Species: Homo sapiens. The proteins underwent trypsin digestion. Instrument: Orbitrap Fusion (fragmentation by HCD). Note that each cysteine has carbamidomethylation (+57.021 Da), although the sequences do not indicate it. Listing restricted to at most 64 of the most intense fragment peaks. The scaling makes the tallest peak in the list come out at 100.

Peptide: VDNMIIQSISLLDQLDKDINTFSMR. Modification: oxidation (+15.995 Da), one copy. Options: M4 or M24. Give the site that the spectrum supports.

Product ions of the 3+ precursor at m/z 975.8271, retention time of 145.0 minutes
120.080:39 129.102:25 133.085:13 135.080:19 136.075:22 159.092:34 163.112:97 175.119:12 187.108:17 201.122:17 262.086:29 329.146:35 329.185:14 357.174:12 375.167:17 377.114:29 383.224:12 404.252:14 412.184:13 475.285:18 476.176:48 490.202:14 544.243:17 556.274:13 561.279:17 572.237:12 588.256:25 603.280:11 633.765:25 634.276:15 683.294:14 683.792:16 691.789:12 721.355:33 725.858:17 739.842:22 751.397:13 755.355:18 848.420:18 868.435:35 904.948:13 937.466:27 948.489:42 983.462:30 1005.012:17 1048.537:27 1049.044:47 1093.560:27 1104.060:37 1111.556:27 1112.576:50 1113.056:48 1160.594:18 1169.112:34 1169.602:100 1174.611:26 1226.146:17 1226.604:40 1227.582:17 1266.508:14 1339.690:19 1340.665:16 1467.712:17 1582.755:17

Position of the modification: M4. Written out: VDNM[+15.9949]IIQSISLLDQLDKDINTFSMR. The signal assigned to b4 at 476.176, y16^2 at 948.489 and y19^2 at 1112.576 is compatible with M4 and not with M24.

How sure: secure, 99%
What each peak is:
ion	m/z
y1	175.119
y6	755.355
y7	868.435
y8	983.462
y9	1111.556
y9^2	556.274
y10	1226.604
y11	1339.690
y12	1467.712
y13	1582.755
y14^2	848.420
y15^2	904.948
y16^2	948.489
y17^2	1005.012
y18^2	1048.537
y19^2	1112.576
y20^2	1169.112
b3	329.146
b4	476.176
y9-18	1093.560
y12-17^2	725.858
y19-17^2	1104.060
y20-17^2	1160.594
b4-64	412.184
b5-17	572.237
a2	187.108
internal SI	201.122
internal NM[+15.9949]	262.086
internal LDQ	357.174
internal NM[+15.9949]I	375.167
internal DNM[+15.9949]	377.114
imm F	120.080
y18^2 M+1	1049.044